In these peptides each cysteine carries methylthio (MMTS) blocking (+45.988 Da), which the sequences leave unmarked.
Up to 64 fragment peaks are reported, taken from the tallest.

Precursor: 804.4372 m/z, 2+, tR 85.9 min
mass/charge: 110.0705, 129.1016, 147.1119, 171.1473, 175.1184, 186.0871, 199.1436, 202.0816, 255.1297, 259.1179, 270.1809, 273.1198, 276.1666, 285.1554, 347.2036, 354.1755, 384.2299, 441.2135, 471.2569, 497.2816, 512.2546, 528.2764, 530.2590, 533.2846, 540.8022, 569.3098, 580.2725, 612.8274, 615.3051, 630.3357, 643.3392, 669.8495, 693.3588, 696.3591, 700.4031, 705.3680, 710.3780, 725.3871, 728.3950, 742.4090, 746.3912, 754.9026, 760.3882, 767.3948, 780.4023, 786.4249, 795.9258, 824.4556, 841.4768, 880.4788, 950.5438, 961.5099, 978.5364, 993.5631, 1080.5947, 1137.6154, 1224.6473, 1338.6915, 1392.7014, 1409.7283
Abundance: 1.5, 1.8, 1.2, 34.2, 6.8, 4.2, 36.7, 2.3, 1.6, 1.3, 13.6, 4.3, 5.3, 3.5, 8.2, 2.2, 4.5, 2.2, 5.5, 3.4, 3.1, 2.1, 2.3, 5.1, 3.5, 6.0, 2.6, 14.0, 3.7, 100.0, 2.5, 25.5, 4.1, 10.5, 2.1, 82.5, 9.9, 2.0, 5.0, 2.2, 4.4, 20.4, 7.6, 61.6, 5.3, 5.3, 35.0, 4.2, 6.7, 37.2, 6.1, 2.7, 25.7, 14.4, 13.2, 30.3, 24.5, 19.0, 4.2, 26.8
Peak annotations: 110.0705: imm H, 171.1473: a2, 175.1184: y1, 186.0871: internal-AN, 199.1436: b2, 202.0816: internal-NS, 270.1809: b3, 273.1198: internal-ANS, 276.1666: y2, 285.1554: internal-VAN, 347.2036: y3, 471.2569: b5, 497.2816: y8^2, 528.2764: b6, 533.2846: y4, 540.8022: y9^2, 569.3098: y10^2, 612.8274: y11^2, 615.3051: b7, 630.3357: y5, 669.8495: y12^2, 696.3591: y13-H2O^2, 700.4031: a8, 705.3680: y13^2, 710.3780: b8-H2O, 728.3950: b8, 746.3912: y14-NH3^2, 754.9026: y14^2, 767.3948: y6, 795.9258: prec-NH3^2, 824.4556: b9-NH3, 841.4768: b9, 880.4788: y7, 950.5438: a10, 961.5099: b10-NH3, 978.5364: b10, 993.5631: y8, 1080.5947: y9, 1137.6154: y10, 1224.6473: y11, 1338.6915: y12, 1392.7014: y13-NH3, 1409.7283: y13
Matches:
1. VVANSGSIIHPWATR (near certain)
PTMs: none
Error: +1.2 ppm
Intensity explained: 93%
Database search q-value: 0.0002
Protein match: Carboxylic ester hydrolase (ACE-3, F6LW95)
Organism: Heligmosomoides polygyrus
Residues whose order the peaks leave open: none

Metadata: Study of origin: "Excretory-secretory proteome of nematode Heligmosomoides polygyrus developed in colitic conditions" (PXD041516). The material is from Heligmosomoides polygyrus bakeri. Experimental condition: material: excretory-secretory products; time: L4 stage (6 days post infection). Peptides were produced with trypsin as the protease. Measurements were performed with LTQ Orbitrap Elite as the instrument.